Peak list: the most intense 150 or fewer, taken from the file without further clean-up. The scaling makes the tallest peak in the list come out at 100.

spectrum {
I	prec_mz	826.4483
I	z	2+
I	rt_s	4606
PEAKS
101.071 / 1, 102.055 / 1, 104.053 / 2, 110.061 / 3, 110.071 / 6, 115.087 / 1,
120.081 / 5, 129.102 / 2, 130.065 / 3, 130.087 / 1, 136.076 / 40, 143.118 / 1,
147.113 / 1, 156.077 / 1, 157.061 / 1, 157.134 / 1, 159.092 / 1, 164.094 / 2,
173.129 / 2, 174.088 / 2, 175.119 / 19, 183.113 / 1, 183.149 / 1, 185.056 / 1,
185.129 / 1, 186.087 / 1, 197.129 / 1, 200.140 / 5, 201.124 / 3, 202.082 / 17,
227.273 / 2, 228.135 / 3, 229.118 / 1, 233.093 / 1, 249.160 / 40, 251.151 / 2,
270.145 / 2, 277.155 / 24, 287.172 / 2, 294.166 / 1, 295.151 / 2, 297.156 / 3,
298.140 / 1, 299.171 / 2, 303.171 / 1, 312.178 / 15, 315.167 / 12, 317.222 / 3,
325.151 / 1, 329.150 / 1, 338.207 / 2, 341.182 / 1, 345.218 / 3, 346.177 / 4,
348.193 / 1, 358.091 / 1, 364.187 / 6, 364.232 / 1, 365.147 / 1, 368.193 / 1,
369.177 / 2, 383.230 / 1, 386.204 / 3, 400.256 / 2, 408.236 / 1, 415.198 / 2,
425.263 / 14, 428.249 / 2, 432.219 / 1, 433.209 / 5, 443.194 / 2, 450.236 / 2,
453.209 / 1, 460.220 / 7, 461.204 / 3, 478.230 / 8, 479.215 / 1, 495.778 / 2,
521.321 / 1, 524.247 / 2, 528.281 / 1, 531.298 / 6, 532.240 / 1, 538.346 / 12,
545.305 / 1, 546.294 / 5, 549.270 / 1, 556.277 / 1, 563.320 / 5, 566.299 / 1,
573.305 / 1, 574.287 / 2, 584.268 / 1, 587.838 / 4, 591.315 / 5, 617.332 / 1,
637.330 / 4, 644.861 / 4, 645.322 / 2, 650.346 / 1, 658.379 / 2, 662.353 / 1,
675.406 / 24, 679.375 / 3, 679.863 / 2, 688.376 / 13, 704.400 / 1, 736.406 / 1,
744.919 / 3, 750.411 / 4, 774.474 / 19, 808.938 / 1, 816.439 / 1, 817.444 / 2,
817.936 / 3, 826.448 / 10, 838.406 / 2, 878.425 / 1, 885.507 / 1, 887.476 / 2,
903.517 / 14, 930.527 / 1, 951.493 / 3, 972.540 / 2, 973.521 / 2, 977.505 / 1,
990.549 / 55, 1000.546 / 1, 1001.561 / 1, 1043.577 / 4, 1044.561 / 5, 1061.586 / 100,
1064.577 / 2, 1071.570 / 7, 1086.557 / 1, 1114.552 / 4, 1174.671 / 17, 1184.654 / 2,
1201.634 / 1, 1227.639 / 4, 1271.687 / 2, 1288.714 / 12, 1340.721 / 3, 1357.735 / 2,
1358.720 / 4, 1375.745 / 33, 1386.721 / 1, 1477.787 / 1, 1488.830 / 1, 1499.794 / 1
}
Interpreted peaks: Imm-E at 102.055, Imm-H at 110.071, Imm-Y at 136.076, IA-CO internal at 157.134, LS-CO internal at 173.129, SN-CO internal at 174.088, y1 at 175.119, LS-H2O internal at 183.113, IA internal at 185.129, NI-CO internal at 200.140, LS internal at 201.124, SN internal at 202.082, NI internal at 228.135, EV internal at 229.118, a2 at 249.160, HL internal at 251.151, b2 at 277.155, y2-H2O at 294.166, y2-NH3 at 295.151, LSN-H2O internal at 297.156, NIA internal at 299.171, y2 at 312.178, LSN internal at 315.167, b3-H2O at 346.177, b3 at 364.187, SNIA internal at 386.204, y3-NH3 at 408.236, y3 at 425.263, LSNI internal at 428.249, a4 at 450.236, SEVH internal at 453.209, b4-H2O at 460.220, b4-NH3 at 461.204, b4 at 478.230, y8 2+ at 495.778, y4-NH3 at 521.321, y9 2+ at 531.298, y4 at 538.346, b10-NH3 2+ at 549.270, a5 at 563.320, b5-H2O at 573.305, b5-NH3 at 574.287, y10 2+ at 587.838, b5 at 591.315, y11 2+ at 644.861, b6-NH3 at 645.322, y5-NH3 at 658.379, b6 at 662.353, y5 at 675.406, y12-H2O 2+ at 679.375, y12-NH3 2+ at 679.863, y12 2+ at 688.376, y13-NH3 2+ at 736.406, y13 2+ at 744.919, y6 at 774.474, precursor-H2O 2+ at 817.444, precursor-NH3 2+ at 817.936, precursor 2+ at 826.448, b8 at 878.425, y7-H2O at 885.507, y7 at 903.517, y8-H2O at 972.540, y8-NH3 at 973.521, y8 at 990.549, y9-H2O at 1043.577, y9-NH3 at 1044.561, y9 at 1061.586, a10 at 1086.557, b10 at 1114.552, y10 at 1174.671, b11 at 1227.639, y11-NH3 at 1271.687, y11 at 1288.714, b12 at 1340.721, y12-H2O at 1357.735, y12-NH3 at 1358.720, y12 at 1375.745, b13 at 1477.787, y13 at 1488.830
Best candidate: YLSNIASEVHLIHR - 0.99
Chemical formula: C74H118N22O21; Theoretical neutral mass: 1650.8842 Da; Share of listed intensity explained: 84%; Cleavages seen: 13 of 13; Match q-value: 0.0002; Neutral mass: 1650.882 Da; Order taken from the database: none

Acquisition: The proteins had been digested by trypsin. How were the ions fragmented? By HCD.